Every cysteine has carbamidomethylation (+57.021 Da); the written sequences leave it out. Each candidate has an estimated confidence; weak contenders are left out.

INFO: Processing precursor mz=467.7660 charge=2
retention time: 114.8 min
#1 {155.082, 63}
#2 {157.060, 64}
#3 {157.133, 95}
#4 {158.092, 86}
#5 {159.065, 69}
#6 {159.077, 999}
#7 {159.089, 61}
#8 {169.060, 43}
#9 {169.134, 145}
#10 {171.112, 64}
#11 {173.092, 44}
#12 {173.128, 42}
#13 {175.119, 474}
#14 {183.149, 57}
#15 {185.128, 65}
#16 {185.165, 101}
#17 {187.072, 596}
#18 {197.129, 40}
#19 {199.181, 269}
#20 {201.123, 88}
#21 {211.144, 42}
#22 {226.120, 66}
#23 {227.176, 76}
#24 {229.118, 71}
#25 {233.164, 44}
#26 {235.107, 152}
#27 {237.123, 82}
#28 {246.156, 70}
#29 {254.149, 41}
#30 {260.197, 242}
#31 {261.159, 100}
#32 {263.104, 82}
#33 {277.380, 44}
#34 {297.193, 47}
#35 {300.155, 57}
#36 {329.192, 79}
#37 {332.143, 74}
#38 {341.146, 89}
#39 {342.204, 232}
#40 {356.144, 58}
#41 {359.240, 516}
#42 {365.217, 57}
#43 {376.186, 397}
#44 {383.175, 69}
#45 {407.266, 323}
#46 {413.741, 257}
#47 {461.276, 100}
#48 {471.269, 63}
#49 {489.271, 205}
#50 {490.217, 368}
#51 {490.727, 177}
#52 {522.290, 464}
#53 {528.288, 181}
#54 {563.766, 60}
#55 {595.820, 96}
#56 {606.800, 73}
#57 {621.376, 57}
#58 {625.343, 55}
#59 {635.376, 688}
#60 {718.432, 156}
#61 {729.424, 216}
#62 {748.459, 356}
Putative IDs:
- DALIDFLK (high)
Formula: C44H71N9O13; Monoisotopic mass: 933.5171 Da; Error: +0.3 ppm; Share of listed intensity explained: 45%; Measured neutral mass: 933.517 Da
Ion assignments:
- a2, 159.077
- y5, 635.376
- b2, 187.072
- y4, 522.290
- int. IDF, 376.186
- y6, 748.459
- y3, 407.266
- y2, 260.197
- int. LID, 342.204
- int. LIDF, 489.271
- b3, 300.155
- b2-H2O, 169.060

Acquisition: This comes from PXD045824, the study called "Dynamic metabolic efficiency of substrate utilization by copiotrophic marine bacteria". Species in the dataset: Alteromonas macleodii and Ruegeria pomeroyi DSS-3. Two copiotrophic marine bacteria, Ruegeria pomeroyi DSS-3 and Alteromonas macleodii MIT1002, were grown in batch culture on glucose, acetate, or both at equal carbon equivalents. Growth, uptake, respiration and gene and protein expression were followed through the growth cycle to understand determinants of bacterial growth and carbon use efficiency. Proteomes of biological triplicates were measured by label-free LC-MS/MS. Sample conditions: strain: DSS-3; material: cells; medium: acetate. Cleavage enzyme: trypsin. These spectra were measured on Orbitrap Fusion.